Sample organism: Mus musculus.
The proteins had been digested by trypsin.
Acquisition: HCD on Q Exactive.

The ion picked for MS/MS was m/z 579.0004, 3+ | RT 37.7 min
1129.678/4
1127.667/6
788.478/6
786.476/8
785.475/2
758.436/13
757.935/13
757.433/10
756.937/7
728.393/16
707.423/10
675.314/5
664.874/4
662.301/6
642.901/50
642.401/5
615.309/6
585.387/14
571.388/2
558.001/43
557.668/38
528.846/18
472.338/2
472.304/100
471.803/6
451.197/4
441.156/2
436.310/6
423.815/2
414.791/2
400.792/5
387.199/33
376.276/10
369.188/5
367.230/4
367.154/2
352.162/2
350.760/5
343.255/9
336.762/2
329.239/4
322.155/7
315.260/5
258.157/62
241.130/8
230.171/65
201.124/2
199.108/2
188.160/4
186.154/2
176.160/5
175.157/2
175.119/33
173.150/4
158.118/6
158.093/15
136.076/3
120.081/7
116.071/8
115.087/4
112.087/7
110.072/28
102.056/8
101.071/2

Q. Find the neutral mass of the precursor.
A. 1733.979 Da, calculated as (m/z − 1.00728) × 3.

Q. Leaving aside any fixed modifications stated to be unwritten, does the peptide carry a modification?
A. Yes, the peptide carries a TMT 6/10/11-plex tag on the N-terminus, a TMT 6/10/11-plex tag on K2 and oxidation on M9.

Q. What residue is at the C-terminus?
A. Arginine [R].

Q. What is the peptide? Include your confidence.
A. (tmt)-LK(tmt)QDILDEM(ox)R (almost certain)

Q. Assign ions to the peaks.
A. 175.119 y1 | 322.155 y2 | 451.197 y3 | 343.255 b1 | 350.760 b2^2+ | 414.791 b3^2+ | 472.304 b4^2+ | 528.846 b5^2+ | 585.387 b6^2+ | 642.901 b7^2+ | 707.423 b8^2+ | 158.093 y1-NH3 | 258.157 y2-CH4SO | 387.199 y3-CH4SO | 615.309 y5-CH4SO | 728.393 y6-CH4SO | 315.260 a1 | 557.668 parent-CH4SO^3+ | 101.071 imm. Q | 102.056 imm. E | 112.087 imm. R-NH3 | 230.171 cleaved tag | 558.001 parent-CH4SO^3+ 13C

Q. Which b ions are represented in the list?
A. b1, b2, b3, b4, b5, b6, b7 and b8.

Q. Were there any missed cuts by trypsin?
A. The count is 1, after K2.